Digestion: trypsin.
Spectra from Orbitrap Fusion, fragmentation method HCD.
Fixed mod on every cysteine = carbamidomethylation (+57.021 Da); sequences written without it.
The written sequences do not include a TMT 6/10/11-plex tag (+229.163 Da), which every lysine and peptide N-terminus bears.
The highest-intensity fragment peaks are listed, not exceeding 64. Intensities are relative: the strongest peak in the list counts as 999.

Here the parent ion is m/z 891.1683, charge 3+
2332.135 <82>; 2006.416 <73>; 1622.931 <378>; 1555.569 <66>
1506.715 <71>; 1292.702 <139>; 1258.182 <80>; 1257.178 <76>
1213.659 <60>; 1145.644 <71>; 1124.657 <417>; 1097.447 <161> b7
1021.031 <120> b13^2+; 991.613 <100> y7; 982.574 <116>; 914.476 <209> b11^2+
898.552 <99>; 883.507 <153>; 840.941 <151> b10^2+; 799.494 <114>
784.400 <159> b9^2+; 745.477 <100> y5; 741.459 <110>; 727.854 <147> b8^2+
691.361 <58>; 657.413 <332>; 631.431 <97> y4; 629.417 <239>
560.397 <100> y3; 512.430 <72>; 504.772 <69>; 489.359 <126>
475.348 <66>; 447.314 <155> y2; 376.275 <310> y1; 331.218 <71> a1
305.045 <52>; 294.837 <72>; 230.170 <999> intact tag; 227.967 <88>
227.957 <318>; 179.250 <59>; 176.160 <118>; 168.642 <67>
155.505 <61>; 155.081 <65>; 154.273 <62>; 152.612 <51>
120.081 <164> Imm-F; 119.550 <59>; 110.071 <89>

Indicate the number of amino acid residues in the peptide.
17 amino acid residues.

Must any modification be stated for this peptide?
No, nothing to report.

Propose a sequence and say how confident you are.
EEESYDDKLIFVNAIAK (firm)

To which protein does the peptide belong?
H/ACA ribonucleoprotein complex subunit 2 (NHP2, Q9V3U2), residues 26 to 42.

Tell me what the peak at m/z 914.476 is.
The peak at m/z 914.476 is the ion b11^2+, which here means the first 11 residues (EEESYDDKLIF), charge 2+.

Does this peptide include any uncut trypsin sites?
1; cleavage was missed after K8.

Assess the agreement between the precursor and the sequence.
The expected m/z is 891.1648, making the error +4.0 ppm.